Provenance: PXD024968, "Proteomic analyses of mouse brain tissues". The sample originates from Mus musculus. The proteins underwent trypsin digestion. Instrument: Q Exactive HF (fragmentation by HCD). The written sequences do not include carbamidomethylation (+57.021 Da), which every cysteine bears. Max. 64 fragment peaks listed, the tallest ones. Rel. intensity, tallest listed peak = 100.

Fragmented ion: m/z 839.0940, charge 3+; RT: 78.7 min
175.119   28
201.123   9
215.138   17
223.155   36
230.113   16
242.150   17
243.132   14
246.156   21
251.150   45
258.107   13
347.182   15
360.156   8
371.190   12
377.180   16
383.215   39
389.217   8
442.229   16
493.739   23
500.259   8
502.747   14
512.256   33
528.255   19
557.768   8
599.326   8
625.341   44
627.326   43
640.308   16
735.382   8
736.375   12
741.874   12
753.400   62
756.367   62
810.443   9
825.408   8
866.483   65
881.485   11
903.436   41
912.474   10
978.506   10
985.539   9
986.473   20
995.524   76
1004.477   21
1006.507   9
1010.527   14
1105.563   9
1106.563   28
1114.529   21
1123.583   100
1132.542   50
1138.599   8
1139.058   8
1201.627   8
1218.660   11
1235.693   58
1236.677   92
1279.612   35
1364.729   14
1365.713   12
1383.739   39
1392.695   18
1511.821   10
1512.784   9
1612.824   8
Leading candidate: HLNYVEFTQFLQELQLEHAR (99%)
PTMs: none
Chemical formula: C115H171N31O33
Calculated monoisotopic mass: 2514.2656 Da
Matched intensity: 84%
Cleavages seen: 17 of 19
From protein: Electrogenic aspartate/glutamate antiporter SLC25A12, mitochondrial (Slc25a12, Q8BH59)
Species: Mus musculus
Fragment matches:
175.119  y1
246.156  y2
383.215  y3
512.256  y4
625.341  y5
753.400  y6
866.483  y7
995.524  y8
1123.583  y9
1236.677  y10
1383.739  y11
251.150  b2
528.255  b4
627.326  b5
756.367  b6
903.436  b7
1004.477  b8
502.747  b8^2+
1132.542  b9
1279.612  b10
640.308  b10^2+
1392.695  b11
825.408  b13^2+
735.382  y6-18
736.375  y6-17
978.506  y8-17
1106.563  y9-17
1218.660  y10-18
347.182  b3-18
986.473  b8-18
493.739  b8-18^2+
1114.529  b9-18
557.768  b9-18^2+
223.155  a2
500.259  a4
599.326  a5
215.138  internal-EL-28
230.113  internal-TQ
242.150  internal-LQ
243.132  internal-EL
258.107  internal-QE
371.190  internal-LQE
377.180  internal-NYV
389.217  internal-QFL